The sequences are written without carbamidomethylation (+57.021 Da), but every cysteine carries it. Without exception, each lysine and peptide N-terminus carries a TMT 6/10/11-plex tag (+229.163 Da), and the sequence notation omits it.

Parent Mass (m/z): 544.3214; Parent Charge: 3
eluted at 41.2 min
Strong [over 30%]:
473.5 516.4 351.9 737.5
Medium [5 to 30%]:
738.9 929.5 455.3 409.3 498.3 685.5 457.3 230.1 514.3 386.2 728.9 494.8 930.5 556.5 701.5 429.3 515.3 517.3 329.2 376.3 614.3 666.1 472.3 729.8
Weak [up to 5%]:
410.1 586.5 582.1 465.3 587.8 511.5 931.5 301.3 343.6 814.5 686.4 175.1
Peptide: AGVVEEDVAKR
Chance of being right: 99%
Next best: none close
PTMs: only the fixed ones | Elemental formula: C65[13C]8H125N17[15N]2O22 | Monoisotopic mass: 1629.9456 Da | Error: -2.0 ppm | Observed mass: 1629.942 Da | Residues the ladder does not order: G2-V3, V8-K10
Annotated peaks:
175.1 y1
301.3 b1
351.9 y4++
409.3 y5++
429.3 a3
457.3 b3
473.5 y6++
556.5 b4
586.5 y3-NH3
587.8 y8++
666.1 y10++
685.5 b5
686.4 b5 M+1
728.9 b10++
814.5 b6
929.5 b7
930.5 b7 M+1

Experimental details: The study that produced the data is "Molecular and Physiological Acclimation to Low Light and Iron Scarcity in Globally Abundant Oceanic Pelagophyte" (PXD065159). This sample is of Pelagomonas calceolata origin. The sample: strain: CCMP1756; material: cells; medium: Aquil synthetic seawater; mixed conditions: iron replete, deplete and resupply at high and low light, day and night, plus pooled reference; fraction: 4. Proteins were digested with trypsin. Data were collected with CID fragmentation on LTQ Orbitrap Velos. Fragment m/z values are accurate only to about 0.5.